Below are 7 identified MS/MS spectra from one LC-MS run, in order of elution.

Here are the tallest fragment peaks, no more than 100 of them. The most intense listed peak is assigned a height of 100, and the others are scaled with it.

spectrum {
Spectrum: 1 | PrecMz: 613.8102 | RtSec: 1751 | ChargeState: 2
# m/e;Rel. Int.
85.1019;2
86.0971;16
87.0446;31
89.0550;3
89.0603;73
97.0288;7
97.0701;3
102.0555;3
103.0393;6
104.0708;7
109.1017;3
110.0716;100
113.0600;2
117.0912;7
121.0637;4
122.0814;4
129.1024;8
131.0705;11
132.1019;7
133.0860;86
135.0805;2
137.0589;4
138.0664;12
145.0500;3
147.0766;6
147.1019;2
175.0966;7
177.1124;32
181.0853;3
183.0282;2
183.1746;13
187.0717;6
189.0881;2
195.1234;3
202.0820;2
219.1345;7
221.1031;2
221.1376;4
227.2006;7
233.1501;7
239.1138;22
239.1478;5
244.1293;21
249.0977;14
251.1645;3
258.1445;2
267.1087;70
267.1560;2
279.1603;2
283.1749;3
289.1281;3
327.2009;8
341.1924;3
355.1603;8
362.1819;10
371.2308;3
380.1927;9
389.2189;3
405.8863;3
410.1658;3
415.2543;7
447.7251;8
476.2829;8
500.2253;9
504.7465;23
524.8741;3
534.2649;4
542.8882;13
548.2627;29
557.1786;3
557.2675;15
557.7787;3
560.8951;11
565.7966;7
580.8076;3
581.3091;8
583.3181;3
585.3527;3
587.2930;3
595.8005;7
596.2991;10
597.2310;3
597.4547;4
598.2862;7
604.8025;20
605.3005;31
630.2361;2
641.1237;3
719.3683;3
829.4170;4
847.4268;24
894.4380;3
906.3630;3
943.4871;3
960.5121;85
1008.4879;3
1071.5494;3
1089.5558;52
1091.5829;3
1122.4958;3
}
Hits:
1. HEIQRTENSL, confident
Peaks accounted for: imm. L/I (86.0971); imm. E (102.0555); imm. H (110.0716); y(1) (132.1019); internal-NS (202.0820); y(2) (219.1345); a(2) (239.1138); b(2)-H2O (249.0977); b(2) (267.1087); b(3)-H2O (362.1819); b(3) (380.1927); b(7)^2 (447.7251); b(8)^2 (504.7465); b(9)^2 (548.2627); prec-H2O^2 (604.8025); prec-NH3^2 (605.3005); y(6) (719.3683); y(7)-H2O (829.4170); y(7) (847.4268); b(7) (894.4380); y(8)-NH3 (943.4871); y(8) (960.5121); b(8) (1008.4879); y(9)-H2O (1071.5494); y(9) (1089.5558)

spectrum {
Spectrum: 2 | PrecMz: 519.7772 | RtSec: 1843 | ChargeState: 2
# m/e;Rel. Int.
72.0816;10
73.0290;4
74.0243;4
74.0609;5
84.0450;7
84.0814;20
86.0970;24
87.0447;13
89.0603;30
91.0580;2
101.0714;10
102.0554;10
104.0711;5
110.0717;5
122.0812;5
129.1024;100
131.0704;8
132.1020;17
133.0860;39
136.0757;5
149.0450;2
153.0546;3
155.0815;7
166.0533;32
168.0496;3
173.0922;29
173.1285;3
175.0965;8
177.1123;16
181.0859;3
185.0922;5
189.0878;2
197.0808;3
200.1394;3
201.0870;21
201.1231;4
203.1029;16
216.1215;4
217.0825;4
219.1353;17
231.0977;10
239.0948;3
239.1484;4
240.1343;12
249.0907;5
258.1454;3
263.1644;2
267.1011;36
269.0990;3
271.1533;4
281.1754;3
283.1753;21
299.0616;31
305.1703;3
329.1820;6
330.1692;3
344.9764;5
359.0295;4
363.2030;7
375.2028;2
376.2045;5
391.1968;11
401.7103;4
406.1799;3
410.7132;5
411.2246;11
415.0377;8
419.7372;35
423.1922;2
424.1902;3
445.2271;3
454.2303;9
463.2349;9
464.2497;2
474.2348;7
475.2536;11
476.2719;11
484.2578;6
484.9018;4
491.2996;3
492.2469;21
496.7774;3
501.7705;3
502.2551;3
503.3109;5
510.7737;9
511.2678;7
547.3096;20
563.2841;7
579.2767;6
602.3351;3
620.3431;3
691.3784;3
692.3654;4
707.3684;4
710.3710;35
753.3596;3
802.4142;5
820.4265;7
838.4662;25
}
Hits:
1. AEKYAKESL, confident
Peaks accounted for: imm. E-H2O (84.0450); imm. K-NH3 (84.0814); imm. L/I (86.0970); imm. E (102.0554); y(1) (132.1020); imm. Y (136.0757); a(2) (173.0922); b(2) (201.0870); y(2)-H2O (201.1231); y(2) (219.1353); b(3) (329.1820); y(3)-H2O (330.1692); internal-KYA (363.2030); b(7)-H2O^2 (401.7103); b(7)^2 (410.7132); y(7)-NH3^2 (411.2246); y(7)^2 (419.7372); b(8)-H2O^2 (445.2271); b(8)^2 (454.2303); a(4) (464.2497); b(4)-H2O (474.2348); y(8)-H2O^2 (475.2536); y(4) (476.2719); y(8)^2 (484.2578); internal-KYAK (491.2996); b(4) (492.2469); prec-H2O^2 (510.7737); prec-NH3^2 (511.2678); y(5) (547.3096); b(5) (563.2841); b(6) (691.3784); y(6)-H2O (692.3654); y(6) (710.3710); b(7)-H2O (802.4142); b(7) (820.4265); y(7) (838.4662)

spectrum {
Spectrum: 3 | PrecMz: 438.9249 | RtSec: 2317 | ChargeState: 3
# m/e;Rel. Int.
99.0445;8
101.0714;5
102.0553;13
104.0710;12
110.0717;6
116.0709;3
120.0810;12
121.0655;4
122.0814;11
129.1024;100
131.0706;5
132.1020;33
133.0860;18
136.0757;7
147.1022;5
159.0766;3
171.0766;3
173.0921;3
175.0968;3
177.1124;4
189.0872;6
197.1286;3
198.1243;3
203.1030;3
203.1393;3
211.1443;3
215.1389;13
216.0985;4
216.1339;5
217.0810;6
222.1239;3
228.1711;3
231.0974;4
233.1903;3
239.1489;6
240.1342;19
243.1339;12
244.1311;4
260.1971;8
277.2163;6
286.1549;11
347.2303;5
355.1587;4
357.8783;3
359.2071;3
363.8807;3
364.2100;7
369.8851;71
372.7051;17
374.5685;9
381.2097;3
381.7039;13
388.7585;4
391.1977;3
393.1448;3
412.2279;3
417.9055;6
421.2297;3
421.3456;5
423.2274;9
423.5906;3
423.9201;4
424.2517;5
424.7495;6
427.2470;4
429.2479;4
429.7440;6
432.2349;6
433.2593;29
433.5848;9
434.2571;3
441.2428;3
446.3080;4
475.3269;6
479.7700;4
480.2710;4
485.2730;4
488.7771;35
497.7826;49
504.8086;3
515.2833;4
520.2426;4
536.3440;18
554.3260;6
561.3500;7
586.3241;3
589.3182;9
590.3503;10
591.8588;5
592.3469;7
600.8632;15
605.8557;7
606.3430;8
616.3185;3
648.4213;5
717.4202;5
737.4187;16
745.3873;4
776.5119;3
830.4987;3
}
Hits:
1. NEKLLKEKEAL, fairly confident
Peaks accounted for: imm. E (102.0553); y(1) (132.1020); y(2) (203.1393); a(2) (216.0985); y(5)-H2O^2 (286.1549); b(3)-NH3 (355.1587); y(6)^2 (359.2071); b(4) (485.2730); y(9)^2 (536.3440); y(5) (589.3182); y(10)-H2O^2 (591.8588); y(10)^2 (600.8632); y(6) (717.4202); y(7) (830.4987)

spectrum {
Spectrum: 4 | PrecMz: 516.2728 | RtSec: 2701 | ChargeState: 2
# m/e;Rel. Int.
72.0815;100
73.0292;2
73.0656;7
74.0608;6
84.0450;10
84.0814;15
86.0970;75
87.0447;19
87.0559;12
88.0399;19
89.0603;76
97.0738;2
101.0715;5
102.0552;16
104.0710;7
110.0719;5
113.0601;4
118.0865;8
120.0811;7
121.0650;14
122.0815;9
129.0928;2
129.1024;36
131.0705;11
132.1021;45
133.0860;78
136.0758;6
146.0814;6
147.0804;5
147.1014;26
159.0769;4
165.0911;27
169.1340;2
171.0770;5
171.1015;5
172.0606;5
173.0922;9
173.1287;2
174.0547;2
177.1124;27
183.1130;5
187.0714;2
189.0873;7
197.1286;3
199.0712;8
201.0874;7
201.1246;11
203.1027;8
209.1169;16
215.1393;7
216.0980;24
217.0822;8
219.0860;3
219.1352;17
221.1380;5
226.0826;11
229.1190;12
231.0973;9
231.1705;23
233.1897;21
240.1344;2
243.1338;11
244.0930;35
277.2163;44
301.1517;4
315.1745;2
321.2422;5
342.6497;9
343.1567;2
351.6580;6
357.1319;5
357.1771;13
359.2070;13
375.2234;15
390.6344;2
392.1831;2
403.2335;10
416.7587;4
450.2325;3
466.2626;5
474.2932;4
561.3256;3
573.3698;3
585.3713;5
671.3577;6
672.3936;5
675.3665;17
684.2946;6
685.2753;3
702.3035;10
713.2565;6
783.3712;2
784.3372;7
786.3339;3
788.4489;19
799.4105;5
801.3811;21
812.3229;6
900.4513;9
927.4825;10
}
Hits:
1. NELNSVKEV, confident
Peaks accounted for: imm. V (72.0815); imm. E-H2O (84.0450); imm. K-NH3 (84.0814); imm. L/I (86.0970); a(1) (87.0559); imm. E (102.0552); y(1) (118.0865); a(2) (216.0980); b(2)-H2O (226.0826); y(2)-H2O (229.1190); b(2) (244.0930); internal-NSV (301.1517); b(3) (357.1771); y(3) (375.2234); y(4) (474.2932); y(5) (561.3256); y(6) (675.3665); y(7) (788.4489)

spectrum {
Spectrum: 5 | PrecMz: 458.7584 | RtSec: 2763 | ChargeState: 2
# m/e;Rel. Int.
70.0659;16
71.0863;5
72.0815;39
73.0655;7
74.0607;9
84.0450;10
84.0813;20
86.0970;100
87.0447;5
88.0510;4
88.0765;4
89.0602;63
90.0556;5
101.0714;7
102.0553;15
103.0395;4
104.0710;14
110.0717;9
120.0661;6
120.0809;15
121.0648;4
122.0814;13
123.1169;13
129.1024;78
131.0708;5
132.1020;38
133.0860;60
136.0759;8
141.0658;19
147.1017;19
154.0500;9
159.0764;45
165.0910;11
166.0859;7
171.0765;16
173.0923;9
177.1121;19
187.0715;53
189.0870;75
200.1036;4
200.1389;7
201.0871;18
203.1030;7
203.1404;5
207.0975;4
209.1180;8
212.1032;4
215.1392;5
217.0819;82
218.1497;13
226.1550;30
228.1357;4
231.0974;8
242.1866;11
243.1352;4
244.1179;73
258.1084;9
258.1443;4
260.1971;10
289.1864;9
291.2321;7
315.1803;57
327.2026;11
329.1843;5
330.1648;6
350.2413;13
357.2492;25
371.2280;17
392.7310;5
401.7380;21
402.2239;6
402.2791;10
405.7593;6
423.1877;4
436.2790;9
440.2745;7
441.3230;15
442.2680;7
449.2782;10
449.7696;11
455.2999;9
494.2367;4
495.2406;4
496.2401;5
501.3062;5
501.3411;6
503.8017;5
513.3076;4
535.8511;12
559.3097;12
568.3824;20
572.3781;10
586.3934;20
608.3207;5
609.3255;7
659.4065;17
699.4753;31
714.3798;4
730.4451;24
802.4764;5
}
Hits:
1. GEASAVLAKA, confident
Peaks accounted for: imm. V (72.0815); imm. E-H2O (84.0450); imm. K-NH3 (84.0813); imm. L/I (86.0970); y(1) (90.0556); imm. E (102.0553); a(2) (159.0764); b(2) (187.0715); y(2)-H2O (200.1389); y(2) (218.1497); b(3) (258.1084); internal-SAV (258.1443); y(3) (289.1864); internal-ASAV (329.1843); internal-SAVL (371.2280); y(5) (501.3411); y(6) (572.3781); y(7) (659.4065); y(8) (730.4451)

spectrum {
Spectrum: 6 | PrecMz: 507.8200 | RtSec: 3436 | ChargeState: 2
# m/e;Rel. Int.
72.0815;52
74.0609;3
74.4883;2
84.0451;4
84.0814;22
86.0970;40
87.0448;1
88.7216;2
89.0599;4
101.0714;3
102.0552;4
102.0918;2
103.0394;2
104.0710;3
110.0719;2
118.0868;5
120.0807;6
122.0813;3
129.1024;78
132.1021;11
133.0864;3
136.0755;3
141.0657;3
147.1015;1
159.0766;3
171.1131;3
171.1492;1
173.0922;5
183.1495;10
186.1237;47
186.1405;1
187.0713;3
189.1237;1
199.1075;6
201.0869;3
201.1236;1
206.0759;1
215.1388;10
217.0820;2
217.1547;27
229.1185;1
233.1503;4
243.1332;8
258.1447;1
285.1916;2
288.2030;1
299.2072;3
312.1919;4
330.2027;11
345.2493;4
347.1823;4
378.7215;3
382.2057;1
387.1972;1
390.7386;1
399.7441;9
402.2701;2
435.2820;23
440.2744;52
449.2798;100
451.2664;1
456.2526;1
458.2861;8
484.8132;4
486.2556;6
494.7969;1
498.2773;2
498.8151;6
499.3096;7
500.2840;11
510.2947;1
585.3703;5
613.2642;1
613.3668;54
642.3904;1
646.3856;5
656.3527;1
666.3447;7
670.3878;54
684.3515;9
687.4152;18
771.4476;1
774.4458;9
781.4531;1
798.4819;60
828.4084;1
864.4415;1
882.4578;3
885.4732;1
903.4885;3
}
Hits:
1. RETLLGKVV, confident
Peaks accounted for: imm. V (72.0815); imm. T (74.0609); imm. E-H2O (84.0451); imm. K-NH3 (84.0814); imm. L/I (86.0970); imm. E (102.0552); y(1) (118.0868); internal-LG (171.1131); internal-GK (186.1237); internal-TL (215.1388); y(2) (217.1547); internal-GKV (285.1916); internal-LGK (299.2072); y(3) (345.2493); b(3) (387.1972); b(7)-H2O^2 (390.7386); b(7)^2 (399.7441); y(4) (402.2701); b(8)-H2O^2 (440.2744); b(8)^2 (449.2798); prec-H2O^2 (498.8151); prec-NH3^2 (499.3096); b(4) (500.2840); a(5) (585.3703); b(5) (613.3668); a(6) (642.3904); b(6) (670.3878); b(7)-NH3 (781.4531); b(7) (798.4819)

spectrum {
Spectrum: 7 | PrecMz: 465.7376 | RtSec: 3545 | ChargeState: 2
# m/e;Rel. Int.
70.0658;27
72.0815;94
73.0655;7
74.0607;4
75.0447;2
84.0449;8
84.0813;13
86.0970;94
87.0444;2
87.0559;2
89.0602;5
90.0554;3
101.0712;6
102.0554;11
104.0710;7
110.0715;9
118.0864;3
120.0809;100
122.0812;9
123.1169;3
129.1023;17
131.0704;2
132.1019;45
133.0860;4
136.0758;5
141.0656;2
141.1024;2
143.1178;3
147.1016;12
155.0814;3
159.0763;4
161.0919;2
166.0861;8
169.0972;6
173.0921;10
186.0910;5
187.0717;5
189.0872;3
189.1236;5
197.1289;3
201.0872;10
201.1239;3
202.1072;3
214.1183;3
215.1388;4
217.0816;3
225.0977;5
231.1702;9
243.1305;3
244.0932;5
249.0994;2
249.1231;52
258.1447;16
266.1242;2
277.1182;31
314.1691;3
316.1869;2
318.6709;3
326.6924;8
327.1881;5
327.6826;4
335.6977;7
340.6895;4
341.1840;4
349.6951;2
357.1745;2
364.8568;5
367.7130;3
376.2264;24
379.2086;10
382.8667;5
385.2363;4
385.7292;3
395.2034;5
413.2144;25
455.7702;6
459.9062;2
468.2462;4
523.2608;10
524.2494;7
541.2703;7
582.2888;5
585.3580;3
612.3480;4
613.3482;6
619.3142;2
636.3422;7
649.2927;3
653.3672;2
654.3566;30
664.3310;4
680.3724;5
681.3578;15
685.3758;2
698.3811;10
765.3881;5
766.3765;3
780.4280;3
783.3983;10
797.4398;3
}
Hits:
1. FEIQHSGL, confident
Peaks accounted for: imm. E-H2O (84.0449); imm. L/I (86.0970); imm. Q (101.0712); imm. E (102.0554); imm. H (110.0715); imm. F (120.0809); y(1) (132.1019); y(2) (189.1236); internal-HS (225.0977); a(2) (249.1231); y(3)-H2O (258.1447); internal-QH (266.1242); b(2) (277.1182); y(6)^2 (327.6826); internal-IQH (379.2086); y(4)-H2O (395.2034); y(4) (413.2144); y(5)-H2O (523.2608); y(5)-NH3 (524.2494); y(5) (541.2703); y(6)-H2O (636.3422); y(6) (654.3566); y(7)-H2O (765.3881); y(7)-NH3 (766.3765); y(7) (783.3983)

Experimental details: Species: Homo sapiens. Experimental condition: strain: HMy2.C1R transfected with HLA-B*40:02; material: B lymphoblastoid cells; extract: HLA class I-bound peptides (W6/32 immunoaffinity, acid elution). Digestion enzyme: none used. Instrument used: Q Exactive. Fragmentation used: HCD.